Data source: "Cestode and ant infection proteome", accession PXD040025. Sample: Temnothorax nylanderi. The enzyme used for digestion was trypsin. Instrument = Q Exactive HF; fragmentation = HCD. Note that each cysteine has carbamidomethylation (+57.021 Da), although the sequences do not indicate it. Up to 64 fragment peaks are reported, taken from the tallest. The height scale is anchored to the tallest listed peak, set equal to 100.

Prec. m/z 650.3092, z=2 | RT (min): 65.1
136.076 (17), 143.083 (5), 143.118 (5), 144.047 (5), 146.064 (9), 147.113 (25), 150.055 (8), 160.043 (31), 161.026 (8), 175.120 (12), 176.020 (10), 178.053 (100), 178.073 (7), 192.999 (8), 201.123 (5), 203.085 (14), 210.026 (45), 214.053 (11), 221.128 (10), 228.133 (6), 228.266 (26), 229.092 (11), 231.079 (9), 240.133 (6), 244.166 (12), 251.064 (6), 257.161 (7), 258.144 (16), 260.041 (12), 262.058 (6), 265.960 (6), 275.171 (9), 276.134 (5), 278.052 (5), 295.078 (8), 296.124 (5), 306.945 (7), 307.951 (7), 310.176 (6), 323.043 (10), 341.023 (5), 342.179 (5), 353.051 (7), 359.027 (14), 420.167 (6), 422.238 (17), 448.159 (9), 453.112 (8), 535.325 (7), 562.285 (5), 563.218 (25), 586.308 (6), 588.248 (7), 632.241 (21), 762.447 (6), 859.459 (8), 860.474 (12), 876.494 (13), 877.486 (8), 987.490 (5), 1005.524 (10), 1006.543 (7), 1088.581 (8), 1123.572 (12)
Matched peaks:
y(1) +K	147.113
y(2) +Q	275.171
y(3) +F	422.238
y(4) +L	535.325
y(6) +IN	762.447
y(7) +N	876.494
y(8) +E	1005.524
b(2) +M[Oxidation]M[Oxidation]	295.078
y(2)-H2O	257.161
y(2)-NH3	258.144
y(7)-NH3	859.459
b(2)-CH4SO	231.079
Candidate: M[Oxidation]M[Oxidation]ENINLFQK - secure
Modifications: oxidation on M1 and oxidation on M2
Elemental formula: C55H90N14O18S2
Bond coverage: 7 of 9
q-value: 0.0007
Order taken from the database: I5-N6